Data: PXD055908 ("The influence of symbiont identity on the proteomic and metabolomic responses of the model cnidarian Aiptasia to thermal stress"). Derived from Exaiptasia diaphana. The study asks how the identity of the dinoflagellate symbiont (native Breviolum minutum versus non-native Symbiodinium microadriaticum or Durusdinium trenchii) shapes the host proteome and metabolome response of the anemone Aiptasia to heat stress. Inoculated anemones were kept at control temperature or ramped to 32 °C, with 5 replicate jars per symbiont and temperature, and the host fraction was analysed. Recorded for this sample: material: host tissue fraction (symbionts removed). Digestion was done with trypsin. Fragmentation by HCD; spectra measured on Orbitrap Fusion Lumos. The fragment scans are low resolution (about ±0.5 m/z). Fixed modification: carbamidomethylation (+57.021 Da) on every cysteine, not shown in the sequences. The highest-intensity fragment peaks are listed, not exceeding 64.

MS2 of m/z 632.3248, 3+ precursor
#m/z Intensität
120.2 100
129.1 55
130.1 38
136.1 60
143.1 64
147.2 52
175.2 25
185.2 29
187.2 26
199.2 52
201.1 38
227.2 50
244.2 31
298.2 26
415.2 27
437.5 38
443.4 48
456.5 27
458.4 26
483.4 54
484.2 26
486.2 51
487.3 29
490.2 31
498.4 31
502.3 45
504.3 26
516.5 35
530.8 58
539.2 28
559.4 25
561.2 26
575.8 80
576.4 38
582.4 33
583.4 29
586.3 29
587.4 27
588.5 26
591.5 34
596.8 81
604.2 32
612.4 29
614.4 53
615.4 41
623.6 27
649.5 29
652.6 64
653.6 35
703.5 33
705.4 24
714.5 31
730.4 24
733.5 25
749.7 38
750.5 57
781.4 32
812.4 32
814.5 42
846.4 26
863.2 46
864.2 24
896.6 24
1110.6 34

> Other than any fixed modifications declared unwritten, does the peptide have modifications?
No, none.

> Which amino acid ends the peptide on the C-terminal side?
K (lysine).

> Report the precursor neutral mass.
1893.953 Da; that is (m/z − 1.00728) times 3.

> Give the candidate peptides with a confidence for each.
GIPEAGFLDDVDKFMLK
Reliability: 99%
Competing matches: -

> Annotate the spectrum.
120.2: imm F | 575.8: y15^3 | 143.1: a2 | 129.1: y1-H2O | 147.2: y1 | 863.2: y15^2 | 814.5: y14^2 | 749.7: y13^2 | 1110.6: y9 | 781.4: y6 | 498.4: y8^2 | 714.5: y12^2 | 612.4: y10^2 | 649.5: y5-NH3 | 705.4: y12-H2O^2